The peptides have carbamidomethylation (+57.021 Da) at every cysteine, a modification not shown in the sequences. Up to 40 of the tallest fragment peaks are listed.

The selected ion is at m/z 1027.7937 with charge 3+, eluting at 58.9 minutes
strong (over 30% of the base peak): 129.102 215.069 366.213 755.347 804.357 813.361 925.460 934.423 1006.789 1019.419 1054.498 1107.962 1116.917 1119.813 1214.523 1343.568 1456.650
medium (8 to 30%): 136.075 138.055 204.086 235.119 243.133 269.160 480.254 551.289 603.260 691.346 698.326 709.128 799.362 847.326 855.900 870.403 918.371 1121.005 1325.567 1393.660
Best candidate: KSEEEEDATKDTYVIECEGIGM[Oxidation]ANPHL, secure
Elemental formula: C128H201N33O51S2; Calculated monoisotopic mass: 3080.3591 Da; Error: +0.1 ppm; Intensity explained: 65%; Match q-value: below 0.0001; Protein: RNA 3'-terminal phosphate cyclase (RtcA, Q9D7H3); Position in protein: 340-366; Taxon: Mus musculus; Neutral mass: 3080.359 Da
Fragment assignments:
y(3): 366.213
y(7): 755.347
y(9): 925.460
b(14)++: 813.361
y(11): 1214.523
y(13): 1456.650
y(12): 1343.568
b(16)++: 934.423
b(9): 1019.419
b(14)-H2O++: 804.357
y(10): 1054.498
y(2): 269.160
y(5): 551.289
b(7): 847.326
y(4): 480.254
int. IE: 243.133
b(5): 603.260
y(12)-H2O: 1325.567
y(6): 698.326
b(8): 918.371
imm. Y: 136.075
y(7)-CH4SO: 691.346
int. PH: 235.119

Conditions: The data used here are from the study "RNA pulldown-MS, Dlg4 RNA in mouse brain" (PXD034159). The sample was sourced from Mus musculus. The sample: material: brain lysate; extract: RNA pulldown eluate (biotin elution). Protease used: trypsin. Instrument for these spectra: Q Exactive HF.